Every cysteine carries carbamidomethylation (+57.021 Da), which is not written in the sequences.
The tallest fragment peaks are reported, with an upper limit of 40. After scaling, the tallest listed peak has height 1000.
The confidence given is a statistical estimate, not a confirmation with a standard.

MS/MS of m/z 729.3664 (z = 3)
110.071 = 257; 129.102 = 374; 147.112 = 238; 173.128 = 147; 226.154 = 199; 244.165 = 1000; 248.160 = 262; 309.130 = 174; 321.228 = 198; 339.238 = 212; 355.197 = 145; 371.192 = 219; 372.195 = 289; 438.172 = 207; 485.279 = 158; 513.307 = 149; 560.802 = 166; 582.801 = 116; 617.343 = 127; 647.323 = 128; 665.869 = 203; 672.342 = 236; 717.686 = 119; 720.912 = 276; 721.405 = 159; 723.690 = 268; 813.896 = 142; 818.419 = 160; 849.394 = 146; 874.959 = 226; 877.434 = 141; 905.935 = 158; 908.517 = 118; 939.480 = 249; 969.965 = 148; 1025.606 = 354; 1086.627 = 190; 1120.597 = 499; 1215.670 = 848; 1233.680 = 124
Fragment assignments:
147.112: y1 +K
248.160: y2 +T
582.801: y9++
647.323: y10++ +E
818.419: y13++ +KVD
874.959: y14++ +I
939.480: y15++ +E
672.342: y16+++ +H
309.130: b3 +NGH
438.172: b4 +E
849.394: b14++
905.935: b15++ +L
969.965: b16++ +Q
129.102: y1-H2O
723.690: parent-NH3+++
110.071: immonium H
Putative peptide: NGHEIKVDEERENFLQTK, very strong
Molecular formula: C93H148N28O33
Protein's organism: Homo sapiens
Observed mass: 2185.077 Da
Likely co-fragmented peptide: KPLPDHVSIVEPK (2+, m/z 729.92): b2 226.154, y2 244.165, b3 339.238, y8 908.517, b10 1086.627, y10 1120.597, b11 1215.670, y11 1233.680

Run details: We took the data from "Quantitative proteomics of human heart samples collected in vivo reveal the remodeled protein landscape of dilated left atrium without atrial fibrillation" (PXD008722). Origin (species): Homo sapiens. Sample conditions: material: right atrium biopsy; clinical group: mitral valve regurgitation; fraction: 11. The peptides result from digestion with trypsin. Precursors were fragmented using HCD; instrument: Q Exactive.